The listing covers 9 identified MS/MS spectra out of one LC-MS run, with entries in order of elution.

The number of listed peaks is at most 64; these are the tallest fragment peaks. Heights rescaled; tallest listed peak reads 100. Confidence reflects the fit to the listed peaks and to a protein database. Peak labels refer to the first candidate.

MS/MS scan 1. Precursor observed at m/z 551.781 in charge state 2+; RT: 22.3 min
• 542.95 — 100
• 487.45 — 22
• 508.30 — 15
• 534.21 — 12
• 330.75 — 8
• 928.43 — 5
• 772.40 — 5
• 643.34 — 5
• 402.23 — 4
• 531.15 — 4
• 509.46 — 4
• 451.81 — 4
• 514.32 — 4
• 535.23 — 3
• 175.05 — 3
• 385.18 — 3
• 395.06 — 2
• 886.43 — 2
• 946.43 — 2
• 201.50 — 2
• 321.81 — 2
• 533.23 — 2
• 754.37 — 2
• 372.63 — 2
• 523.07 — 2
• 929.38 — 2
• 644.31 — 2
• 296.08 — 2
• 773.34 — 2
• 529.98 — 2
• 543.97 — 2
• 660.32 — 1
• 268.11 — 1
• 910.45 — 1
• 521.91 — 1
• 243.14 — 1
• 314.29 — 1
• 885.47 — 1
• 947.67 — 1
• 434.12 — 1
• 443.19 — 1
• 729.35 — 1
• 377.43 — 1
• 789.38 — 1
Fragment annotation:
175.05  y1
330.75  y5^2+
385.18  y3-17
395.06  y6^2+
402.23  y3
451.81  y7^2+
487.45  y8^2+
514.32  y4-17
531.15  y4
542.95  p-18^2+
643.34  y5-17
644.31  y5-17 isotope
928.43  b8
929.38  b8 isotope
Putative peptide: EAIEEEARR (99%)
Monoisotopic mass: 1101.5415 Da
Bonds covered: 7 of 8
Neutral mass: 1101.547 Da

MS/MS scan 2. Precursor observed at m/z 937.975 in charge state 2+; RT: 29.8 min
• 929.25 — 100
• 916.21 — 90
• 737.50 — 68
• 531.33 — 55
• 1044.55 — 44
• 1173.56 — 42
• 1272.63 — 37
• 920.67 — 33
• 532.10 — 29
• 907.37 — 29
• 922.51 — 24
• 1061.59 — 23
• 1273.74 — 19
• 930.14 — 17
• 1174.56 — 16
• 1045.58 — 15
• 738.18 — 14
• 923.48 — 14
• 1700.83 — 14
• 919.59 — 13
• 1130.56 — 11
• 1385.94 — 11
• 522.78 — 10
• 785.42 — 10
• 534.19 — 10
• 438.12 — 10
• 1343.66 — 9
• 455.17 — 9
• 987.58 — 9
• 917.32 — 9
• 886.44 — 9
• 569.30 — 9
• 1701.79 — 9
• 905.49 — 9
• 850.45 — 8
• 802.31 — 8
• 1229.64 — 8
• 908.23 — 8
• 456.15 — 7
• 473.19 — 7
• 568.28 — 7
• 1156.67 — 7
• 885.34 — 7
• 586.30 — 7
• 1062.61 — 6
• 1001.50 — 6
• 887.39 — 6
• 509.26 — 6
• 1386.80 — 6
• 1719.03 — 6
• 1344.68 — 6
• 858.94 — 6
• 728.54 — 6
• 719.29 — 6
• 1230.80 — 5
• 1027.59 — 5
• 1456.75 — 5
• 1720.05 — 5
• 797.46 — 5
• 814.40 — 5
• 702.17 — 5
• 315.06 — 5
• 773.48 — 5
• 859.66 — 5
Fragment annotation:
455.17  b5-18
473.19  b5
531.33  y10^2+
568.28  b6-18
569.30  b6-17
586.30  b6
702.17  y13^2+
728.54  y14-18^2+
737.50  y14^2+
785.42  y7-17
797.46  b8-17
802.31  y7
814.40  b8
858.94  y16^2+
886.44  y8-17
887.39  y8-17 isotope
929.25  p-18^2+
987.58  y9-17
1044.55  y10-17
1045.58  y10-17 isotope
1061.59  y10
1062.61  y10 isotope
1173.56  y11-17
1174.56  y11-17 isotope
1272.63  y12-17
1273.74  y12-17 isotope
1343.66  b13
1344.68  b13 isotope
1456.75  y14-17
1700.83  b17
1701.79  b17 isotope
Putative peptide: SANEAIVEGTTNRGQTAR (90%)
Monoisotopic mass: 1873.9242 Da
Bonds covered: 8 of 17
Neutral mass: 1873.935 Da

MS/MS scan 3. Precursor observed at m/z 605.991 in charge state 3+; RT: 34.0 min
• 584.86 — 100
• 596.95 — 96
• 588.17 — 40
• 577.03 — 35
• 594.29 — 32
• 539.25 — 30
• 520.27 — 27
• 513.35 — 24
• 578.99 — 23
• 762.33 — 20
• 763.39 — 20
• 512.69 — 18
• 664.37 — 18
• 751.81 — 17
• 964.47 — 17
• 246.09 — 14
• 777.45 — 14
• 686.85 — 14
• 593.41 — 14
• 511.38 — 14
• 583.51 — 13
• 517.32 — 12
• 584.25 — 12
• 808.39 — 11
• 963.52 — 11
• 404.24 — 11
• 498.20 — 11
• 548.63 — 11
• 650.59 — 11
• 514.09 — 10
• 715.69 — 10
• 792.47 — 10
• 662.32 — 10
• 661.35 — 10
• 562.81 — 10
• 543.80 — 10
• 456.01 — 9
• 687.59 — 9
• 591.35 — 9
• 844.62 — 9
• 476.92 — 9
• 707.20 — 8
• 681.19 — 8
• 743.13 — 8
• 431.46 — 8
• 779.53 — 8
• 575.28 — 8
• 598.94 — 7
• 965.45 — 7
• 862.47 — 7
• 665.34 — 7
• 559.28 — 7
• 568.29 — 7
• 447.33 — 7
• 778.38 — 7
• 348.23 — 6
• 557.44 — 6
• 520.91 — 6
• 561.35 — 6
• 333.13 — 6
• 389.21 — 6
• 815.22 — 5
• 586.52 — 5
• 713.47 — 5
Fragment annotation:
333.13  y3
389.21  y7^2+
404.24  y4
456.01  b9^2+
511.38  b10-18^2+
517.32  y5
520.27  b10^2+
577.03  b11^2+
596.95  y11^2+
650.59  b12^2+
664.37  y6
665.34  y6 isotope
681.19  y13^2+
707.20  b13^2+
777.45  y7
778.38  y7 isotope
844.62  y16^2+
Putative peptide: KGRNPATGQEIM[Oxidation]IAASR (99%)
Monoisotopic mass: 1814.9421 Da
Bonds covered: 9 of 16
Neutral mass: 1814.951 Da

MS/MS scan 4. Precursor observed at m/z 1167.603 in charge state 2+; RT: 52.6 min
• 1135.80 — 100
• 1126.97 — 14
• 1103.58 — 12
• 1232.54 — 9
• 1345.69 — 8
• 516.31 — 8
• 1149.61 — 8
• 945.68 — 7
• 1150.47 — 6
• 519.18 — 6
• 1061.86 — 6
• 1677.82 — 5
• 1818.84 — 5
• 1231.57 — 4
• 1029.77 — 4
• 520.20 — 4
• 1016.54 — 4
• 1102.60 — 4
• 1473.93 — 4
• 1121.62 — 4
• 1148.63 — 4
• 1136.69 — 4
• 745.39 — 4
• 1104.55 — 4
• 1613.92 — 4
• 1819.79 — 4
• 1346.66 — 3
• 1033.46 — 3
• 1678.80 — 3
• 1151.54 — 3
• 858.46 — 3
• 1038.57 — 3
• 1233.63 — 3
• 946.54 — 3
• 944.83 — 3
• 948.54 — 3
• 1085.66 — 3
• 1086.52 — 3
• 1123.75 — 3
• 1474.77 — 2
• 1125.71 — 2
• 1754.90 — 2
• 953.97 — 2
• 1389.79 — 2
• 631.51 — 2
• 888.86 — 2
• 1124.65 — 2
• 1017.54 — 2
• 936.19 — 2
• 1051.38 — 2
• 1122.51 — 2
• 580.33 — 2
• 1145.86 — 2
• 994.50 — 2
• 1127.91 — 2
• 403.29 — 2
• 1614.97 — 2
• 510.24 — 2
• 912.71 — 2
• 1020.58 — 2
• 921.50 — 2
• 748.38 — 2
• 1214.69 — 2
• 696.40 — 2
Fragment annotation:
403.29  y4
516.31  y5
696.40  b7-18
745.39  y7
858.46  y8
1016.54  y10
1017.54  y10 isotope
1102.60  b10
1103.58  y11
1104.55  y11 isotope
1231.57  b11
1232.54  y12
1233.63  y12 isotope
1345.69  y13
1346.66  y13 isotope
1389.79  b13
1473.93  y14
1474.77  y14 isotope
1677.82  y16
1678.80  y16 isotope
1818.84  b17
1819.79  b17 isotope
Putative peptide: VISEEVGM[Oxidation]KLESASLNDLGQAK (99%)
Monoisotopic mass: 2333.1784 Da
Bonds covered: 11 of 21
Neutral mass: 2333.191 Da

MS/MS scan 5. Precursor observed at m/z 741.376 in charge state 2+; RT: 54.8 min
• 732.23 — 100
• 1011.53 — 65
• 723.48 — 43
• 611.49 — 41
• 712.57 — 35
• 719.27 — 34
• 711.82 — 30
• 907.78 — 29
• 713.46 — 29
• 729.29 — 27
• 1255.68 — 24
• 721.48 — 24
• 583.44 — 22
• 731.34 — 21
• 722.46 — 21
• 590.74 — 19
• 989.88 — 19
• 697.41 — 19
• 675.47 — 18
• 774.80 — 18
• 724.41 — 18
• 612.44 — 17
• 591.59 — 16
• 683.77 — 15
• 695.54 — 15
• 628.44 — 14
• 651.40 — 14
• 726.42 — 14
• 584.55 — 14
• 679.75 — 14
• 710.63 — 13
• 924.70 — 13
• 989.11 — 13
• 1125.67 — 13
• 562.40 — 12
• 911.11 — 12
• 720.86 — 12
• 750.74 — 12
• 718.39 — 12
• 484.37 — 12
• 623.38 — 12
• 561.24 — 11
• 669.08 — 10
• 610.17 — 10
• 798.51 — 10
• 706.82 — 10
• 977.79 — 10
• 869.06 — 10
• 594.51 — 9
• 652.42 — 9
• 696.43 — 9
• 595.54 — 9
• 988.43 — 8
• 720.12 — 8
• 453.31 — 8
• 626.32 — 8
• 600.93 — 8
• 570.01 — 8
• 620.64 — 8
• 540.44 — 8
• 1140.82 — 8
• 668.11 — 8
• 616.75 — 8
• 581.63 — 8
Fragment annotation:
453.31  b4-18
540.44  b5-18
623.38  y5
628.44  y11^2+
732.23  p-18^2+
924.70  y8
1011.53  y9
1255.68  y11
Putative peptide: LLDESSDVDFLTK (99%)
Monoisotopic mass: 1480.7297 Da
Bonds covered: 4 of 12
Neutral mass: 1480.737 Da

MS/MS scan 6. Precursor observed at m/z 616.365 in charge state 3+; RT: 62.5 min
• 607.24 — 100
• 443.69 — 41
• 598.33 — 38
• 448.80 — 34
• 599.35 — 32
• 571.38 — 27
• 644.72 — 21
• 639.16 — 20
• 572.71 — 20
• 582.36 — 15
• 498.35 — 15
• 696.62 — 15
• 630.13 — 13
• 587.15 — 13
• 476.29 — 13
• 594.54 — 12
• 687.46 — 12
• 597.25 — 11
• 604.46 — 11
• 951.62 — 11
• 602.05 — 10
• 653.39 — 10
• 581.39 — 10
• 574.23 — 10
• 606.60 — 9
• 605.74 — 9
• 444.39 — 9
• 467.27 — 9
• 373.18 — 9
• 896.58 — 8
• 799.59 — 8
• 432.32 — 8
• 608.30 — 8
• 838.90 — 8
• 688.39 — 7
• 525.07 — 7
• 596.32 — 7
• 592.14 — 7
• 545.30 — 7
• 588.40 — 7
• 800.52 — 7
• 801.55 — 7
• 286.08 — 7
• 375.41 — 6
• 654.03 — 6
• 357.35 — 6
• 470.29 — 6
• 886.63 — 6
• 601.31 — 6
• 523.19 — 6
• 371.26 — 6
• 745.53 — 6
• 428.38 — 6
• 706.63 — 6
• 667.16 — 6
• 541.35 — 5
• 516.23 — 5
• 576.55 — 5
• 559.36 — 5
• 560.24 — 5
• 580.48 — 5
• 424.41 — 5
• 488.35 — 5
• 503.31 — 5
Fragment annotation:
371.26  b4
448.80  y8^2+
467.27  b9-18^2+
476.29  b9^2+
571.38  y5
582.36  b11^2+
639.16  b12^2+
687.46  b13^2+
799.59  y7
896.58  y8
951.62  b9
Putative peptide: LGTVRPVDLPDLPLSVR (90%)
Monoisotopic mass: 1846.0676 Da
Bonds covered: 6 of 16
Neutral mass: 1846.073 Da

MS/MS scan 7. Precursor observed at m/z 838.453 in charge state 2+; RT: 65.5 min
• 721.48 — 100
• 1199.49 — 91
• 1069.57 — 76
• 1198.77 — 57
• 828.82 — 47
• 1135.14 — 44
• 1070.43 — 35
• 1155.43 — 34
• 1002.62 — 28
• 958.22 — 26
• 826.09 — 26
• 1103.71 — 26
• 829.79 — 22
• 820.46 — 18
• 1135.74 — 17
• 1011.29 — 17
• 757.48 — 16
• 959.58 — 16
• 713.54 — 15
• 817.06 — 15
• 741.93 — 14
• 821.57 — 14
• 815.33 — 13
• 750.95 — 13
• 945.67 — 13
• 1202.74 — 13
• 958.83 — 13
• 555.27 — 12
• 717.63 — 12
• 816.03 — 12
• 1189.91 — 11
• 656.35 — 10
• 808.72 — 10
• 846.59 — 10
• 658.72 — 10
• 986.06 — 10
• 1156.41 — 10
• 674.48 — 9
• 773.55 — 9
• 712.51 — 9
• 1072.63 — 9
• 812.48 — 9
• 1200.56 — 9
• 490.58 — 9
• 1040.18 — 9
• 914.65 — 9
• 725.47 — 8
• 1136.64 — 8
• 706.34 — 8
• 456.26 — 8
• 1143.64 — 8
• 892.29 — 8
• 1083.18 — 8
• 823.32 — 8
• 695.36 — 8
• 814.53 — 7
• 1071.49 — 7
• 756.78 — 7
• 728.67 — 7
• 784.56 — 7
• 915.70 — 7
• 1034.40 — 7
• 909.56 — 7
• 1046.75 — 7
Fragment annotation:
456.26  b5-18
555.27  b6-18
656.35  b7-18
674.48  b7
713.54  b8-18
717.63  y7
721.48  y15^2+
812.48  b9-18
846.59  y8
945.67  y9
959.58  b10
1002.62  y10
1072.63  b11
1103.71  y11
1143.64  b12
1202.74  y12
Putative peptide: SFPAAVTGVELAESIGK (99%)
Monoisotopic mass: 1674.8829 Da
Bonds covered: 9 of 16
Neutral mass: 1674.891 Da

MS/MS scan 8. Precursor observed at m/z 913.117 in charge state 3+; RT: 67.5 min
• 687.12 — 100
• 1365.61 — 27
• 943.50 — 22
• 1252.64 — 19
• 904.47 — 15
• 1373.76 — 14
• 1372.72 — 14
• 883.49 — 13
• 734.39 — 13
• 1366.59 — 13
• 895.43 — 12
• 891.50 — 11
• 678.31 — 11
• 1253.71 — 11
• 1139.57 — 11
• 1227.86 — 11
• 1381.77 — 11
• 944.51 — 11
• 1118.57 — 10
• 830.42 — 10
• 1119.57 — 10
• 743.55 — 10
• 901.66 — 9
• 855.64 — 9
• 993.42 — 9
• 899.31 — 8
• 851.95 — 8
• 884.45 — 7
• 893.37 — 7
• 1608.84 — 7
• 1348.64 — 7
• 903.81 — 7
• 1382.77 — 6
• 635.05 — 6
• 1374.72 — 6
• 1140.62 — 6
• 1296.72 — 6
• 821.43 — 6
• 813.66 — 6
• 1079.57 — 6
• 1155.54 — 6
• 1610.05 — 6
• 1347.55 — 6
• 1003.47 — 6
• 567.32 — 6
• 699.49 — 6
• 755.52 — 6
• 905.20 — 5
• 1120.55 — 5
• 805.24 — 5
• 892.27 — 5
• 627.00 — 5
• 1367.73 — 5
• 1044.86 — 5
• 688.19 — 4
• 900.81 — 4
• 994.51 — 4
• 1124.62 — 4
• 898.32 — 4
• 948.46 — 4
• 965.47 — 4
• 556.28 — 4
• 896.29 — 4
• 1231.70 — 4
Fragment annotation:
678.31  y13-17^2+ or y13-18^2+
687.12  y13^2+
734.39  y7
743.55  y14^2+
895.43  b17^2+ or a9
948.46  y9
993.42  b19-18^2+
1079.57  y10
1124.62  y21^2+
1252.64  b12
1253.71  b12 isotope
1348.64  b13-17
1365.61  b13
1366.59  b13 isotope
1372.72  y13
1373.76  y13 isotope
Putative peptide: STATESMTNLSELPPVMTLTTNAAEK (90%)
Monoisotopic mass: 2736.3198 Da
Bonds covered: 6 of 25
Neutral mass: 2736.329 Da

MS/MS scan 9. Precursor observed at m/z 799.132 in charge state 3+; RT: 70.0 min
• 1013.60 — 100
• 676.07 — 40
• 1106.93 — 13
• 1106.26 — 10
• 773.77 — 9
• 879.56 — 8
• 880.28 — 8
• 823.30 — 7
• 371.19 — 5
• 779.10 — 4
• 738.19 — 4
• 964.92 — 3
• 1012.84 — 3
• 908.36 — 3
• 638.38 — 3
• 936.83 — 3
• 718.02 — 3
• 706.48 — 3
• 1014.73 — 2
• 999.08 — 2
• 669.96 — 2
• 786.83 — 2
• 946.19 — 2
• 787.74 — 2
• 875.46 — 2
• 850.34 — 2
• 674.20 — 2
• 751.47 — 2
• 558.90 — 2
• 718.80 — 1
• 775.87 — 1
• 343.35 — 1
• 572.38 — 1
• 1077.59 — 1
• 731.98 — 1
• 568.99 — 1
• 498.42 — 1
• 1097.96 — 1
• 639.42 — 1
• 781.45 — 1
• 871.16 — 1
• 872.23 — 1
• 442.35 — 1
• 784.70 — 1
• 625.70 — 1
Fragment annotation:
371.19  b4
638.38  b7
639.42  b7 isotope
676.07  y19^3+
706.48  y6
738.19  y13^2+
773.77  y14^2+
823.30  y15^2+
879.56  y16^2+
964.92  y18^2+
1106.26  y21^2+
Putative peptide: ALGEPGILVAQTESPLLHAPLIR (99%)
Monoisotopic mass: 2394.3635 Da
Bonds covered: 8 of 22
Neutral mass: 2394.374 Da

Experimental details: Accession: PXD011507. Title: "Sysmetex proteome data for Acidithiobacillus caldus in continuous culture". Sample origin: Acidithiobacillus caldus. Sample details: strain: DSM 8584; genome: GCF_000175575.2; setting: axenic continuous culture, 38 °C; medium: Mackintosh basal salt medium with 5 mM potassium tetrathionate, pH 2.0. The protease used was trypsin. Fragment spectra were generated by CID and measured on LTQ Orbitrap Elite. Expect fragment mass errors of up to 0.5 m/z.